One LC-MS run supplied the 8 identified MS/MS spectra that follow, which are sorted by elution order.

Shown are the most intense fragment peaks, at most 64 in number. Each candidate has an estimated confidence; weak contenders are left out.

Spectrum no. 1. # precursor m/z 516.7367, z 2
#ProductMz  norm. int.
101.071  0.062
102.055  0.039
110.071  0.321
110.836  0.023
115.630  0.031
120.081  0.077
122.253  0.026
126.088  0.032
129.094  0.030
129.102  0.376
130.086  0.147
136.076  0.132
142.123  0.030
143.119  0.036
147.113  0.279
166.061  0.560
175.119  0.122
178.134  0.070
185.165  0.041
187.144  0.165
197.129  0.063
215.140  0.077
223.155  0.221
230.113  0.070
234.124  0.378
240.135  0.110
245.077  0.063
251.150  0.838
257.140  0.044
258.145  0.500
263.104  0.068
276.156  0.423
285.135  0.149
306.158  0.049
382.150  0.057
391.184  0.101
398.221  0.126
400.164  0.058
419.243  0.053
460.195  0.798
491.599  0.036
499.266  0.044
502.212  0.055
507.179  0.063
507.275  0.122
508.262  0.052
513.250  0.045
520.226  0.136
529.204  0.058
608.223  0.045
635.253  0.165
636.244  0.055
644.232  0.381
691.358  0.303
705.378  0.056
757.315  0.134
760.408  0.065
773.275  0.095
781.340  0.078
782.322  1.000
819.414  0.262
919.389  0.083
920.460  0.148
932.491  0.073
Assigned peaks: [(147.113, "y(1)+"), (276.156, "y(2)+"), (391.184, "y(3)+"), (520.226, "y(4)+"), (635.253, "y(5)+"), (782.322, "y(6)+"), (919.389, "y(7)+"), (460.195, "y(7)++"), (251.150, "b(2)+"), (398.221, "b(3)+"), (513.250, "b(4)+"), (757.315, "b(6)+"), (129.102, "y(1)-H2O+"), (130.086, "y(1)-NH3+"), (258.145, "y(2)-H2O+"), (502.212, "y(4)-H2O+"), (223.155, "a(2)+"), (245.077, "internal-DE"), (257.140, "internal-HF-CO"), (263.104, "internal-FD"), (285.135, "internal-HF"), (400.164, "internal-HFD"), (529.204, "internal-HFDE"), (102.055, "Imm-E"), (110.071, "Imm-H"), (120.081, "Imm-F")]
Matches: {"IHFDEDEK": 0.99}

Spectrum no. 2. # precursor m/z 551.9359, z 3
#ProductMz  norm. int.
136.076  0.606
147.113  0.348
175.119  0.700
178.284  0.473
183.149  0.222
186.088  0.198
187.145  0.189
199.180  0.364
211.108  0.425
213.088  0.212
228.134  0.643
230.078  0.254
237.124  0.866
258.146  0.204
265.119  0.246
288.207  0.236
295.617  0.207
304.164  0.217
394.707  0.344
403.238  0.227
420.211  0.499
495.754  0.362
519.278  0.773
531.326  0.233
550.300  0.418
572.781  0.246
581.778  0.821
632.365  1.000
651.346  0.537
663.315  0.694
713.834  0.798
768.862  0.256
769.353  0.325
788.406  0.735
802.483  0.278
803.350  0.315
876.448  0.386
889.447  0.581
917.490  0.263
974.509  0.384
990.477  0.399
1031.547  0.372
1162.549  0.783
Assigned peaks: [(175.119, "y(1)+"), (304.164, "y(2)+"), (550.300, "y(4)+"), (651.346, "y(5)+"), (788.406, "y(6)+"), (394.707, "y(6)++"), (889.447, "y(7)+"), (495.754, "y(8)++"), (1162.549, "y(10)+"), (581.778, "y(10)++"), (663.315, "y(11)++"), (713.834, "y(12)++"), (228.134, "b(2)+"), (768.862, "y(13)-H2O++"), (769.353, "y(13)-NH3++"), (211.108, "b(2)-NH3+"), (237.124, "internal-TY-CO"), (265.119, "internal-TY"), (136.076, "Imm-Y")]
Matches: {"VQTYGDTTHTFVER": 0.99}

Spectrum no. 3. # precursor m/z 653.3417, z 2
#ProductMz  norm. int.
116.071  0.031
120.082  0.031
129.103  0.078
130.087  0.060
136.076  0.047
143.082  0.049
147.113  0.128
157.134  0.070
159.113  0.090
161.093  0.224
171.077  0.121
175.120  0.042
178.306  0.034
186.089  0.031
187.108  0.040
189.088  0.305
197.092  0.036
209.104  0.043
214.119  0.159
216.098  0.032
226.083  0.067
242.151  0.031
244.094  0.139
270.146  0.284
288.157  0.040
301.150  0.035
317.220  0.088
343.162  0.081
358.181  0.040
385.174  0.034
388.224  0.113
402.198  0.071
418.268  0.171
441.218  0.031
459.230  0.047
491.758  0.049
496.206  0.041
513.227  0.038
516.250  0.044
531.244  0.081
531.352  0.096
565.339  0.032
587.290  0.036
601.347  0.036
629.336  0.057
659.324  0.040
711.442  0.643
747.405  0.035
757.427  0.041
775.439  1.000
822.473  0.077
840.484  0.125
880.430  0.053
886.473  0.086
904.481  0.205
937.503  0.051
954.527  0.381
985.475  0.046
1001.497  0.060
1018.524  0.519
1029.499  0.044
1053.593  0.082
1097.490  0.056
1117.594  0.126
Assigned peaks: [(147.113, "y(1)+"), (317.220, "y(3)+"), (418.268, "y(4)+"), (531.352, "y(5)+"), (775.439, "y(7)+"), (388.224, "y(7)++"), (904.481, "y(8)+"), (1018.524, "y(9)+"), (1117.594, "y(10)+"), (189.088, "b(2)+"), (288.157, "b(3)+"), (402.198, "b(4)+"), (531.244, "b(5)+"), (129.103, "y(1)-H2O+"), (130.087, "y(1)-NH3+"), (711.442, "y(7)-CH4SO+"), (757.427, "y(7)-H2O+"), (840.484, "y(8)-CH4SO+"), (886.473, "y(8)-H2O+"), (954.527, "y(9)-CH4SO+"), (1001.497, "y(9)-NH3+"), (1053.593, "y(10)-CH4SO+"), (171.077, "b(2)-H2O+"), (270.146, "b(3)-H2O+"), (385.174, "b(4)-NH3+"), (513.227, "b(5)-H2O+"), (161.093, "a(2)+"), (159.113, "internal-SV-CO"), (187.108, "internal-SV"), (214.119, "internal-VN"), (216.098, "internal-NE-CO"), (226.083, "internal-NE-H2O"), (244.094, "internal-NE"), (301.150, "internal-SVN"), (343.162, "internal-VNE"), (358.181, "internal-PM(ox)L"), (459.230, "internal-PM(ox)LT"), (516.250, "internal-PM(ox)LTG"), (629.336, "internal-PM(ox)LTGI")]
Matches: {"TSVNEPM(ox)LTGIK": 0.99}

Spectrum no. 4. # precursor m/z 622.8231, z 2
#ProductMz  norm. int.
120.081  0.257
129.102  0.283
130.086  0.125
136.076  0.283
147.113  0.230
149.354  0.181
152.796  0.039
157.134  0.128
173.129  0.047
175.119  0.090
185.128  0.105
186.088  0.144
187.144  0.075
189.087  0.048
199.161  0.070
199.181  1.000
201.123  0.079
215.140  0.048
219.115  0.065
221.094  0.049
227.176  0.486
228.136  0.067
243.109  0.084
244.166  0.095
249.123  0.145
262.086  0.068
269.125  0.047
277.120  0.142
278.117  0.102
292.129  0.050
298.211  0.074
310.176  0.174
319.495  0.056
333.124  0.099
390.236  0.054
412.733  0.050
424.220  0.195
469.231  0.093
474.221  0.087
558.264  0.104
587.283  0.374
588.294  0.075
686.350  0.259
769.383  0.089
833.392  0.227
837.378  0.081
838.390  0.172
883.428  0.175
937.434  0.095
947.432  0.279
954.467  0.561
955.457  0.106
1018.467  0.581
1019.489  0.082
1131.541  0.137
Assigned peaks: [(147.113, "y(1)+"), (310.176, "y(2)+"), (424.220, "y(3)+"), (587.283, "y(4)+"), (686.350, "y(5)+"), (833.392, "y(6)+"), (947.432, "y(7)+"), (474.221, "y(7)++"), (1018.467, "y(8)+"), (1131.541, "y(9)+"), (227.176, "b(2)+"), (298.211, "b(3)+"), (129.102, "y(1)-H2O+"), (130.086, "y(1)-NH3+"), (769.383, "y(6)-CH4SO+"), (883.428, "y(7)-CH4SO+"), (954.467, "y(8)-CH4SO+"), (199.181, "a(2)+"), (157.134, "internal-LA-CO"), (185.128, "internal-LA"), (186.088, "internal-AN"), (262.086, "internal-NM(ox)"), (333.124, "internal-ANM(ox)"), (136.076, "Imm-Y")]
Matches: {"LLANM(ox)VYNYK": 0.99}

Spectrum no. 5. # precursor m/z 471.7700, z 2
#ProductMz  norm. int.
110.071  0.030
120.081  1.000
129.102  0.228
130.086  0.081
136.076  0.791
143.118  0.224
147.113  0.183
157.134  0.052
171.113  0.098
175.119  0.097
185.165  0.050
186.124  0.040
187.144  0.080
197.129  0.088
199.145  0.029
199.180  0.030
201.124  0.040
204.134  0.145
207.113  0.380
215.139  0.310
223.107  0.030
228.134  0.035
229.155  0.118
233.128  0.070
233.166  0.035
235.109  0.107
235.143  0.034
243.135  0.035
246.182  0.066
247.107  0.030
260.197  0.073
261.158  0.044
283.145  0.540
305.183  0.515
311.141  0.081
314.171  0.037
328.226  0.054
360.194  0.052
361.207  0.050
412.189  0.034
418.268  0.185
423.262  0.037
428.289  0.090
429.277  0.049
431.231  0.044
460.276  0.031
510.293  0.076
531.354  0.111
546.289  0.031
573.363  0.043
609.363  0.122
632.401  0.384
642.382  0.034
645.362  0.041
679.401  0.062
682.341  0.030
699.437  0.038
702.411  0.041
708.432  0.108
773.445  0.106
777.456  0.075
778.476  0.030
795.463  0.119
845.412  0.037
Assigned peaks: [(147.113, "y(1)+"), (204.134, "y(2)+"), (305.183, "y(3)+"), (418.268, "y(4)+"), (531.354, "y(5)+"), (632.401, "y(6)+"), (795.463, "y(7)+"), (311.141, "b(2)+"), (412.189, "b(3)+"), (129.102, "y(1)-H2O+"), (130.086, "y(1)-NH3+"), (186.124, "y(2)-H2O+"), (201.124, "y(4)-NH3++"), (777.456, "y(7)-H2O+"), (283.145, "a(2)+"), (187.144, "internal-TL-CO"), (197.129, "internal-TL-H2O"), (215.139, "internal-TL"), (328.226, "internal-TLI"), (120.081, "Imm-F"), (136.076, "Imm-Y")]
Matches: {"FYTLITGK": 0.99}

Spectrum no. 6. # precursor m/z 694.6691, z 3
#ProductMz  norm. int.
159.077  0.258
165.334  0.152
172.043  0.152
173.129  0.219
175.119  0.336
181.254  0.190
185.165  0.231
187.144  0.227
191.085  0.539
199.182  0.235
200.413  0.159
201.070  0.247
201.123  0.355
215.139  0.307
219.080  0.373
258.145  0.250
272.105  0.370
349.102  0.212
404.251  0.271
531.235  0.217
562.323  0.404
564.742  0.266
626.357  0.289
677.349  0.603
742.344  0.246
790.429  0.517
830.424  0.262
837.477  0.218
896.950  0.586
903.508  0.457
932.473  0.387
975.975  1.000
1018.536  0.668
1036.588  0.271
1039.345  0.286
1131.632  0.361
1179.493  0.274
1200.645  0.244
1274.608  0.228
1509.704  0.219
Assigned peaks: [(404.251, "y(4)+"), (562.323, "y(6)+"), (677.349, "y(7)+"), (790.429, "y(8)+"), (903.508, "y(9)+"), (1018.536, "y(10)+"), (1131.632, "y(11)+"), (896.950, "y(17)++"), (932.473, "y(18)++"), (975.975, "y(19)++"), (219.080, "b(2)+"), (1179.493, "b(11)+"), (201.070, "b(2)-H2O+"), (272.105, "b(3)-H2O+"), (191.085, "a(2)+"), (159.077, "internal-SA"), (258.145, "internal-SAV")]
Matches: {"MSASDEDSKIDLLDSASAVK": 0.99}

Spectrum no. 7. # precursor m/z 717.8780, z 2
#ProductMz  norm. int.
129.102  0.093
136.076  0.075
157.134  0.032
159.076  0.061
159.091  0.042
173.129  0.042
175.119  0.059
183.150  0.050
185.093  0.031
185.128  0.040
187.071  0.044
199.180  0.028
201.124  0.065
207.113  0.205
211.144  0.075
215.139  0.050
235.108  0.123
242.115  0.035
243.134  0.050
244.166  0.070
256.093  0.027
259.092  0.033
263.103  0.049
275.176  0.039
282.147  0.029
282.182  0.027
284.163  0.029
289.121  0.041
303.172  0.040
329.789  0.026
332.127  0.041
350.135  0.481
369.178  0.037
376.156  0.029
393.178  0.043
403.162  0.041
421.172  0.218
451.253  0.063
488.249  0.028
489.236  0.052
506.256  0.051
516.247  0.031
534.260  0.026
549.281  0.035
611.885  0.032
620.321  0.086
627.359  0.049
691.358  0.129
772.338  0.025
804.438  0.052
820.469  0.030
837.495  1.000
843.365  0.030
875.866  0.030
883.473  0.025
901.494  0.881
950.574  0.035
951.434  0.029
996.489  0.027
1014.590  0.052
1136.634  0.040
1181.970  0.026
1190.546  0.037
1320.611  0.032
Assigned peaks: [(175.119, "y(1)+"), (549.281, "y(4)+"), (620.321, "y(5)+"), (691.358, "y(6)+"), (804.438, "y(7)+"), (901.494, "y(8)+"), (451.253, "y(8)++"), (235.108, "b(2)+"), (350.135, "b(3)+"), (421.172, "b(4)+"), (534.260, "b(5)+"), (627.359, "y(6)-CH4SO+"), (837.495, "y(8)-CH4SO+"), (950.574, "y(9)-CH4SO+"), (332.127, "b(3)-H2O+"), (403.162, "b(4)-H2O+"), (516.247, "b(5)-H2O+"), (207.113, "a(2)+"), (393.178, "a(4)+"), (157.134, "internal-AL-CO"), (159.076, "internal-DA-CO"), (183.150, "internal-LP-CO"), (185.128, "internal-AL"), (187.071, "internal-DA"), (211.144, "internal-LP"), (263.103, "internal-FD"), (282.182, "internal-ALP")]
Matches: {"SFDALPLAALM(ox)NR": 0.99}

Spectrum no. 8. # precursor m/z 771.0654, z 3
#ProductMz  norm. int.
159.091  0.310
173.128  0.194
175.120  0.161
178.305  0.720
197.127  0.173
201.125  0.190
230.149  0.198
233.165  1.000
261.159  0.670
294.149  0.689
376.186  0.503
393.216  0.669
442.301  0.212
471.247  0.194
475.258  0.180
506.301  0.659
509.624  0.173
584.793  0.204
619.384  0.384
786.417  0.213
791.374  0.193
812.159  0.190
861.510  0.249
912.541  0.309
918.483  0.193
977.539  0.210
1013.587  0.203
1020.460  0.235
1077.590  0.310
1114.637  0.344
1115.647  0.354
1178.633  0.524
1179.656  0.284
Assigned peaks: [(294.149, "y(2)+"), (393.216, "y(3)+"), (506.301, "y(4)+"), (619.384, "y(5)+"), (861.510, "y(7)+"), (1077.590, "y(9)+"), (1178.633, "y(10)+"), (261.159, "b(2)+"), (376.186, "b(3)+"), (475.258, "b(4)+"), (1020.460, "b(9)+"), (230.149, "y(2)-CH4SO+"), (442.301, "y(4)-CH4SO+"), (912.541, "y(8)-CH4SO+"), (1013.587, "y(9)-CH4SO+"), (1114.637, "y(10)-CH4SO+"), (233.165, "a(2)+"), (471.247, "internal-DELL"), (1115.647, "y(10)-CH4SO+ isotope")]
Matches: {"IFDVDNSQTITTDELLLVM(ox)K": 0.99}

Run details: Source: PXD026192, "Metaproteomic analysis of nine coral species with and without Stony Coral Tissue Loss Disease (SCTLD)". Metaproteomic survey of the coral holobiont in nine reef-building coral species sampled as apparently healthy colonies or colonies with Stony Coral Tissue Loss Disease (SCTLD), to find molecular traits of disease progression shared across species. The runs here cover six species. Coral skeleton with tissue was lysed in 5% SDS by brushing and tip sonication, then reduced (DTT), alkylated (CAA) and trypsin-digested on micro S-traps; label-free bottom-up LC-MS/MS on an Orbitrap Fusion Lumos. Sample conditions: organism: Pseudodiploria strigosa; material: coral nubbin (tissue with skeleton). Enzyme used for proteolysis: trypsin. MS/MS acquired on Orbitrap Fusion Lumos.